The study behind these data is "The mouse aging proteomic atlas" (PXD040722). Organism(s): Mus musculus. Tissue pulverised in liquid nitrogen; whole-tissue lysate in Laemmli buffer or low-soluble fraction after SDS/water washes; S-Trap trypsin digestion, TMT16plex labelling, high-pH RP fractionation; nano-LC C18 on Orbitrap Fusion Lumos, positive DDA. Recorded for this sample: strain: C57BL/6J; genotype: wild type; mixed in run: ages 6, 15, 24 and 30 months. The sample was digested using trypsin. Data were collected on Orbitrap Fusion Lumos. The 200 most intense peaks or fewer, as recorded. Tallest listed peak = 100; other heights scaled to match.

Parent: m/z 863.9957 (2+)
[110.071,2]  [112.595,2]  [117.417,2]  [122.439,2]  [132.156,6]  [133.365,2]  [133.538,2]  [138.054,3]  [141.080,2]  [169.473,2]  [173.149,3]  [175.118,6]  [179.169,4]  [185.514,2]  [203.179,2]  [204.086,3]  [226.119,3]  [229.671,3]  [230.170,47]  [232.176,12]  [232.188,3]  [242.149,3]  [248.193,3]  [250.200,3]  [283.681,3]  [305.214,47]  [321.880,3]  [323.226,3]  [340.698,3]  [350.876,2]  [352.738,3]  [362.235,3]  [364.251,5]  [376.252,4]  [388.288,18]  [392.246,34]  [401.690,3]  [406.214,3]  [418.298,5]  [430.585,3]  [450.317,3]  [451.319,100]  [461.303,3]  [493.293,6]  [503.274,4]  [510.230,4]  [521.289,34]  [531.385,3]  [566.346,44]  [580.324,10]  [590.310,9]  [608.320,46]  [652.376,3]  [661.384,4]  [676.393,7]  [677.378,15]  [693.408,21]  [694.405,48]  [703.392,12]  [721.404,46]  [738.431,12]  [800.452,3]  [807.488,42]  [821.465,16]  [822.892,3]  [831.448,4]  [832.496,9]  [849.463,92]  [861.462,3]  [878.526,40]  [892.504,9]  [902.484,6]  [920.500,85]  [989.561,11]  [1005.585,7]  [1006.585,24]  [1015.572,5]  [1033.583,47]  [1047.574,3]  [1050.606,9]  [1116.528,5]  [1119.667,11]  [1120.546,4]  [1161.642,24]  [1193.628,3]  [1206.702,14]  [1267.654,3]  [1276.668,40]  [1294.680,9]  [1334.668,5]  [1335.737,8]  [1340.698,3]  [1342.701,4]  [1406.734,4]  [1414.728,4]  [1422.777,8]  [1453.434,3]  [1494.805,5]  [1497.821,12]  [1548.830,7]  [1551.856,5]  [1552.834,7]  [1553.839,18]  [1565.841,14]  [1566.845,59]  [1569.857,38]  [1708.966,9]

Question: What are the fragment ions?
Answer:
451.319  y1
566.346  y2
694.405  y3
807.488  y4
878.526  y5
1006.585  y6
1119.667  y7
1206.702  y8
1335.737  y9
392.246  b1
521.289  b2
608.320  b3
721.404  b4
849.463  b5
920.500  b6
1033.583  b7
1161.642  b8
1276.668  b9
676.393  y3-18
677.378  y3-17
989.561  y6-17
503.274  b2-18
590.310  b3-18
703.392  b4-18
831.448  b5-18
902.484  b6-18
1015.572  b7-18
364.251  a1
493.293  a2
580.324  a3
693.408  a4
821.465  a5
892.504  a6
1005.585  a7
242.149  LQ internal
305.214  cleaved tag

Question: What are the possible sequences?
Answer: (tmtpro)-SESLQALQDK(tmtpro)
Probability correct: 99%
Competing matches: nothing close

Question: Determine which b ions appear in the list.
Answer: b1, b2, b3, b4, b5, b6, b7, b8 and b9.

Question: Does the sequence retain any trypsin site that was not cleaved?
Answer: The peptide contains none.